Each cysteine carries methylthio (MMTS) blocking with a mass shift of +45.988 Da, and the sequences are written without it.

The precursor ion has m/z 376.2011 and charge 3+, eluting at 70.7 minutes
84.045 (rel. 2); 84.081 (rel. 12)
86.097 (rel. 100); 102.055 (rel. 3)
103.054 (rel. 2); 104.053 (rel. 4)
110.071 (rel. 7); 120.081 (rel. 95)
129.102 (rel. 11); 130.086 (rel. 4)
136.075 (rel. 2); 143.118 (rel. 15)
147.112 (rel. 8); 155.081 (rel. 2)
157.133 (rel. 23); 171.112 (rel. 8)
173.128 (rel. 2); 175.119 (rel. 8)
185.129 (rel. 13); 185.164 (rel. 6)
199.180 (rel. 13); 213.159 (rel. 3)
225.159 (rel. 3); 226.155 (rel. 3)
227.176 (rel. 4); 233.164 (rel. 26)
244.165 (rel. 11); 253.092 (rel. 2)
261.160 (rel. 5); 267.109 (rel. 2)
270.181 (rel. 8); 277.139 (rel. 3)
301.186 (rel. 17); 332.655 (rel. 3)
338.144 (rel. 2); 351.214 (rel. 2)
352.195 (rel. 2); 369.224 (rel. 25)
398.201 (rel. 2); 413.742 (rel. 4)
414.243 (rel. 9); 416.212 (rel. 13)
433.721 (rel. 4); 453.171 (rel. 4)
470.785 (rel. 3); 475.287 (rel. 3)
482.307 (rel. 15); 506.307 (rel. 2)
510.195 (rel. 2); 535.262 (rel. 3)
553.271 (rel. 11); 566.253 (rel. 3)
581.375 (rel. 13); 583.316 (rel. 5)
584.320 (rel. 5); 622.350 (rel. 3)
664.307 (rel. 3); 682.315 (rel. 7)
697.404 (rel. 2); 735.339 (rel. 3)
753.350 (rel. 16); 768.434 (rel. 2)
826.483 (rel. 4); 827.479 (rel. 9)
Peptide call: FLLAEHN[Deamidated]GPK 99%
Elemental formula: C52H79N13O15
Error: -0.3 ppm
Share of listed intensity explained: 71%
Cleavages seen: 8 of 9
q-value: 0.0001
Neutral mass: 1125.581 Da
Assignments: 86.097 = imm. L/I, 120.081 = imm. F, 233.164 = a2, 157.133 = int LA-CO, 301.186 = y3, 753.350 = y7, 416.212 = y4, 185.129 = int LA, 199.180 = int LL-CO, 84.081 = imm. K-NH3, 244.165 = y2, 129.102 = y1-H2O, 553.271 = y5, 147.112 = y1, 682.315 = y6, 110.071 = imm. H, 261.160 = b2, 453.171 = int AEHN[Deamidated], 433.721 = y8^2, 227.176 = int LL, 130.086 = y1-NH3, 735.339 = y7-H2O, 277.139 = y5^2, 226.155 = y2-H2O, 332.655 = y6-H2O^2, 664.307 = y6-H2O, 102.055 = imm. E, 267.109 = int EH, 253.092 = int HN[Deamidated], 398.201 = y4-H2O, 155.081 = int GP, 84.045 = imm. E-H2O, 338.144 = int AEH

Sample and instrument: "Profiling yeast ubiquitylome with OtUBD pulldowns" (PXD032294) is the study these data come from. Sample from Saccharomyces cerevisiae. Proteins were cut into peptides with trypsin. The measurements were made on Q Exactive.